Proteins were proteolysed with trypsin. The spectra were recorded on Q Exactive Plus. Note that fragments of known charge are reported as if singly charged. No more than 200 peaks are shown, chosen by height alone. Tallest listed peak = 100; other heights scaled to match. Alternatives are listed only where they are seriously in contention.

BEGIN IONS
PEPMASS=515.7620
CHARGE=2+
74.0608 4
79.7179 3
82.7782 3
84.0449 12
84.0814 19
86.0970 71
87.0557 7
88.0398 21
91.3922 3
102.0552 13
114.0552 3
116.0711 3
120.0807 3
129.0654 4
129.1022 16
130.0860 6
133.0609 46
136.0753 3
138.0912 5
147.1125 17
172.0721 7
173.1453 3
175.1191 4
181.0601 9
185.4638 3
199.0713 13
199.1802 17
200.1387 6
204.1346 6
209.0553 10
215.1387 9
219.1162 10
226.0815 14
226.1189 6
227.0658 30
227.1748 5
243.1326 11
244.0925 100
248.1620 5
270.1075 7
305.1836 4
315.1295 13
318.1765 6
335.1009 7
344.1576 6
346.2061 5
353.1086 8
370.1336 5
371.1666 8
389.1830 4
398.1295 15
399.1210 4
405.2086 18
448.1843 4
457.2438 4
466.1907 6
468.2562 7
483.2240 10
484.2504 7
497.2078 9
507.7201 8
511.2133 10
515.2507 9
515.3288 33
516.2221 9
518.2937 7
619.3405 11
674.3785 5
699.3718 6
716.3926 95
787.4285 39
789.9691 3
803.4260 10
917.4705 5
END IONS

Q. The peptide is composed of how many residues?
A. Peptide length = 10 residues.

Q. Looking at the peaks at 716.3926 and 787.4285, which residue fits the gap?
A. Delta = 71.0359; match: alanine (A) (residue mass 71.0371).

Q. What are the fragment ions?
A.
147.1125,y1 +K
204.1346,y2 +G
318.1765,y3 +N
405.2086,y4 +S
518.2937,y5 +I
619.3405,y6 +T
716.3926,y7 +P
787.4285,y8 +A
244.0925,b2 +DQ
315.1295,b3 +A
129.1022,y1-18
130.0860,y1-17
699.3718,y7-17
226.0815,b2-18
227.0658,b2-17
88.0398,a1
172.0721,internal NG
215.1387,internal TI
74.0608,Imm-T
84.0449,Imm-Q-17
84.0814,Imm-K-17
86.0970,Imm-L/I
87.0557,Imm-N

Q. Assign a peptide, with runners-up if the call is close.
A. DQAPTISNGK
Posterior probability: 0.99